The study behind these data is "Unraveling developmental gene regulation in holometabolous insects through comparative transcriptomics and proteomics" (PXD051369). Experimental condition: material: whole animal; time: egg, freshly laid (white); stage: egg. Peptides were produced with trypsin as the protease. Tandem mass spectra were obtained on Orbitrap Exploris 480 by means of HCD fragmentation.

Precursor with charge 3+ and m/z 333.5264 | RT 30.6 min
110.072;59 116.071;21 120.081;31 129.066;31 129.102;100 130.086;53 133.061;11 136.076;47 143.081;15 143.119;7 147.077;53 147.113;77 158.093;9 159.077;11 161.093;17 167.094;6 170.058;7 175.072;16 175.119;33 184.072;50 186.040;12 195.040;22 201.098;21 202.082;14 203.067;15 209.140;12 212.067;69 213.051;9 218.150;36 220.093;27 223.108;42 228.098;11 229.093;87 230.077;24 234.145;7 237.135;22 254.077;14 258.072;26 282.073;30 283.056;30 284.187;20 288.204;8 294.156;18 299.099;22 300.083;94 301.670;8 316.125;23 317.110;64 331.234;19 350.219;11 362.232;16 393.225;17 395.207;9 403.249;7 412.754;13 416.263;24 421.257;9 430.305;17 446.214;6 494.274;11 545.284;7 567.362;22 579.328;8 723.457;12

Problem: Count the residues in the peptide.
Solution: Peptide length = 10 residues.

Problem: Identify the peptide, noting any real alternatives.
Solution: SSTGVHVIAK
Confidence: 0.99

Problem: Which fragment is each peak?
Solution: 110.072 [imm(H)] | 129.102 [y1-H2O] | 130.086 [y1-NH3] | 147.077 [a2] | 147.113 [y1] | 175.072 [b2] | 218.150 [y2] | 284.187 [y5++] | 294.156 [int(GVH)] | 331.234 [y3] | 350.219 [int(HVI)] | 362.232 [y7++] | 393.225 [int(GVHV)] | 395.207 [int(TGVH)] | 412.754 [y8++] | 421.257 [int(HVIA)] | 430.305 [y4] | 567.362 [y5] | 723.457 [y7]

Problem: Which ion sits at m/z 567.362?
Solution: The ion at m/z 567.362 is y5, corresponding to the last 5 residues (HVIAK), charge 1+.

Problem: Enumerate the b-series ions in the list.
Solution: b2.

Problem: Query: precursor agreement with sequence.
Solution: +1.7 ppm, based on a calculated m/z of 333.5258.

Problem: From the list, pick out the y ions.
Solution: y1, y2, y3, y4, y5, y7 and y8.